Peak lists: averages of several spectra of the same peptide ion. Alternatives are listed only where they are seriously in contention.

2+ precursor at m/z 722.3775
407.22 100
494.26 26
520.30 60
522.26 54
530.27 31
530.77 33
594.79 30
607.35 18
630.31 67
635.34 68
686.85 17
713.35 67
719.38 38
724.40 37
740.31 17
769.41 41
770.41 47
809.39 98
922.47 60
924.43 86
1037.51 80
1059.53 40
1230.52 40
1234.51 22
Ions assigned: y3+ 407.22 | y4+ 520.30 | y8+ 922.47 | y9+ 1059.53 | y9++ 530.27 | y10++ 594.79 | y11++ 630.31 | y12++ 686.85 | b5+ 522.26 | b6+ 635.34 | b9+ 924.43 | b10+ 1037.51 | a5+ 494.26 | a6+ 607.35 | y9++ iso1 530.77
Candidates: {"ALAEHLSSDLPYK": "firm, 99%"}
PTMs: none | Formula: C65H102N16O21 | Calculated monoisotopic mass: 1442.7405 Da | Matched intensity: 65% | Stretches of unproven order: S7-D9, P11-K13

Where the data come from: Derived from Zea mays. MS/MS fragmentation: CID.